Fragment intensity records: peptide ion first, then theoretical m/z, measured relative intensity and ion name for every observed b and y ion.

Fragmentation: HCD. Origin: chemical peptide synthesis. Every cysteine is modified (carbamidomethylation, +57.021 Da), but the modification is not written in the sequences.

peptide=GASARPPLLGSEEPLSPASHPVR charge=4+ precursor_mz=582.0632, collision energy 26
129.066 ... 7 [b2]
175.119 ... 2 [y1]
216.098 ... 3 [b3]
270.648 ... 3 [b6²⁺]
319.174 ... 3 [b7²⁺]
354.201 ... 19 [y10³⁺]
371.240 ... 8 [y3]
375.716 ... 4 [b8²⁺]
382.214 ... 17 [y7²⁺]
425.730 ... 20 [y8²⁺]
432.259 ... 12 [b9²⁺]
443.236 ... 12 [b5]
460.769 ... 11 [b10²⁺]
469.241 ... 2 [y13³⁺]
482.272 ... 7 [y9²⁺]
488.248 ... 3 [y14³⁺]
504.285 ... 7 [b11²⁺]
508.299 ... 4 [y4]
525.942 ... 3 [y15³⁺]
530.799 ... 100 [y10²⁺]
563.637 ... 9 [y16³⁺]
568.807 ... 8 [b12²⁺]
595.331 ... 14 [y5]
628.339 ... 7 [y18³⁺]
633.328 ... 9 [b13²⁺]
659.841 ... 9 [y12²⁺]
666.368 ... 2 [y6]
680.373 ... 3 [y19³⁺]
703.357 ... 8 [y13²⁺]
704.052 ... 3 [y20³⁺]
731.868 ... 29 [y14²⁺]
733.062 ... 18 [y21³⁺]
750.426 ... 35 [b8]
763.421 ... 34 [y7]
781.912 ... 1 [b16²⁺]
788.410 ... 8 [y15²⁺]
850.453 ... 20 [y8]
863.510 ... 19 [b9]
920.531 ... 8 [b10]
963.537 ... 4 [y9]
1007.563 ... 4 [b11]
1060.590 ... 11 [y10]
1136.606 ... 4 [b12]
1189.632 ... 1 [y11]
1265.648 ... 5 [b13]

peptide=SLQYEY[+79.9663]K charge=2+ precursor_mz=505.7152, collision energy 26
147.113 ... 6 [y1]
201.123 ... 45 [b2]
329.182 ... 12 [b3]
341.628 ... 1 [y4²⁺]
390.142 ... 31 [y2]
405.657 ... 20 [y5²⁺]
462.199 ... 7 [y6²⁺]
492.245 ... 1 [b4]
519.185 ... 25 [y3]
682.248 ... 100 [y4]
810.307 ... 21 [y5]

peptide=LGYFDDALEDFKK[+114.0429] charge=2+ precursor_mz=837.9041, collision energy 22
171.113 ... 2 [b2]
261.156 ... 52 [y1]
334.176 ... 40 [b3]
389.251 ... 30 [y2]
481.245 ... 13 [b4]
536.319 ... 52 [y3]
596.271 ... 31 [b5]
651.346 ... 58 [y4]
671.320 ... 31 [y10²⁺]
711.298 ... 27 [b6]
752.851 ... 70 [y11²⁺]
780.389 ... 100 [y5]
781.362 ... 68 [y12²⁺]
782.336 ... 32 [b7]
893.473 ... 68 [y6]
895.420 ... 28 [b8]
964.510 ... 45 [y7]
1024.462 ... 21 [b9]
1079.537 ... 47 [y8]
1139.489 ... 30 [b10]
1194.564 ... 68 [y9]
1286.558 ... 12 [b11]
1341.632 ... 43 [y10]
1414.652 ... 17 [b12]
1504.695 ... 3 [y11]
1561.717 ... 3 [y12]

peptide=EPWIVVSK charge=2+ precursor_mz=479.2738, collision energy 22
147.113 ... 5 [y1]
234.145 ... 32 [y2]
333.213 ... 50 [y3]
366.226 ... 45 [y6²⁺]
414.753 ... 9 [y7²⁺]
432.282 ... 100 [y4]
545.366 ... 31 [y5]
731.445 ... 41 [y6]

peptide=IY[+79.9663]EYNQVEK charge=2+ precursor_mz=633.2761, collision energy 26
147.113 ... 18 [y1]
276.155 ... 25 [y2]
357.121 ... 87 [b2]
375.224 ... 12 [y3]
486.164 ... 38 [b3]
503.282 ... 10 [y4]
617.325 ... 26 [y5]
649.227 ... 12 [b4]
763.270 ... 7 [b5]
780.389 ... 39 [y6]
891.328 ... 10 [b6]
909.431 ... 100 [y7]
990.397 ... 7 [b7]
1119.439 ... 5 [b8]
1152.461 ... 88 [y8]

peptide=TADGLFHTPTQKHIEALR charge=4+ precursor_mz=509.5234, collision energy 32
173.092 ... 49 [b2]
175.119 ... 18 [y1]
288.119 ... 7 [b3]
359.240 ... 7 [y3]
369.716 ... 53 [y6²⁺]
371.680 ... 3 [b7²⁺]
433.764 ... 4 [y7²⁺]
477.600 ... 15 [y12³⁺]
488.283 ... 28 [y4]
526.623 ... 15 [y13³⁺]
548.317 ... 9 [y9²⁺]
564.318 ... 6 [y14³⁺]
583.325 ... 36 [y15³⁺]
596.844 ... 45 [y10²⁺]
601.367 ... 40 [y5]
621.667 ... 100 [y16³⁺]
645.346 ... 39 [y17³⁺]
647.367 ... 51 [y11²⁺]
715.897 ... 26 [y12²⁺]
738.426 ... 36 [y6]
742.352 ... 6 [b7]
774.402 ... 8 [b14²⁺]
789.431 ... 22 [y13²⁺]
845.973 ... 3 [y14²⁺]
866.521 ... 8 [y7]
1192.680 ... 11 [y10]